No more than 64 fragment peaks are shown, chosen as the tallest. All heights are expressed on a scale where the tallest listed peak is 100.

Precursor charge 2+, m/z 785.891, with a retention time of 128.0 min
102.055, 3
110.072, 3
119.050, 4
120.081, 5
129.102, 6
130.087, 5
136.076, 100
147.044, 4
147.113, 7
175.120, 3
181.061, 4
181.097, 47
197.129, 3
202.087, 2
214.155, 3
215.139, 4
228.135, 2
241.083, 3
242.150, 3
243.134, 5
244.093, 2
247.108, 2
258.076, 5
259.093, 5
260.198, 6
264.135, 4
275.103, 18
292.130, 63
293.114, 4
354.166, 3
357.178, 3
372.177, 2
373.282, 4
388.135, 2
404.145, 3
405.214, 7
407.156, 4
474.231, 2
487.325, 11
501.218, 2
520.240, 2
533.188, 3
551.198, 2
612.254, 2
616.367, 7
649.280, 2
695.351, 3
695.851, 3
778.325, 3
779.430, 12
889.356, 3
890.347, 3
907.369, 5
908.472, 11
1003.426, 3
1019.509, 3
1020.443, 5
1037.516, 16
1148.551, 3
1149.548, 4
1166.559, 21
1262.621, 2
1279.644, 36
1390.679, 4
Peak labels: 102.06 [E immonium], 129.10 [y_1-18], 130.09 [y_1-17], 136.08 [Y immonium], 147.11 [y_1], 214.16 [internal-QL-28], 215.14 [internal-LE-28], 228.14 [internal-NL], 241.08 [internal-EE-18], 242.15 [internal-QL], 243.13 [internal-LE], 244.09 [internal-EN], 259.09 [internal-EE], 260.20 [y_2], 264.14 [a_2], 275.10 [b_2-17], 292.13 [b_2], 293.11 [internal-EY], 354.17 [internal-LEE-18], 357.18 [internal-ENL], 372.18 [internal-LEE], 373.28 [y_3], 388.14 [internal-EEE], 405.21 [b_3], 407.16 [internal-YEN], 487.33 [y_4], 501.22 [internal-LEEE], 520.24 [internal-YENL], 551.20 [internal-EEEY], 616.37 [y_5], 695.35 [y_11-18^2], 695.85 [y_11-18^2 iso1], 779.43 [y_6], 908.47 [y_7], 1019.51 [y_8-18], 1037.52 [y_8], 1148.55 [y_9-18], 1149.55 [y_9-18 iso1], 1166.56 [y_9], 1262.62 [y_10-17], 1279.64 [y_10], 1390.68 [y_11-17]
Shortlist:
1. YQLEEEYENLLK (confidence 0.99)
Mods: none
Chemical formula: C71H107N15O25
Monoisotopic mass: 1569.7563 Da
Backbone bonds with an ion: 10 of 11
Species: Homo sapiens
Residues the ladder does not order: Y1-Q2

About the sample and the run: Organism(s): Homo sapiens. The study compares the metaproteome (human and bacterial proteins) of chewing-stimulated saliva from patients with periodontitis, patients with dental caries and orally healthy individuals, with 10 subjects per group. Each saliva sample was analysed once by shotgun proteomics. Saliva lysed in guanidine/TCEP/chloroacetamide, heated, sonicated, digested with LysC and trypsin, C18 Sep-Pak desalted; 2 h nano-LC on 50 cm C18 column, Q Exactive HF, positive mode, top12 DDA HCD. Experimental condition: material: stimulated saliva; extract: LysC and trypsin digest; method: nano-LC C18 reversed phase, Q Exactive HF, top12 DDA HCD. Method used for fragmentation: HCD.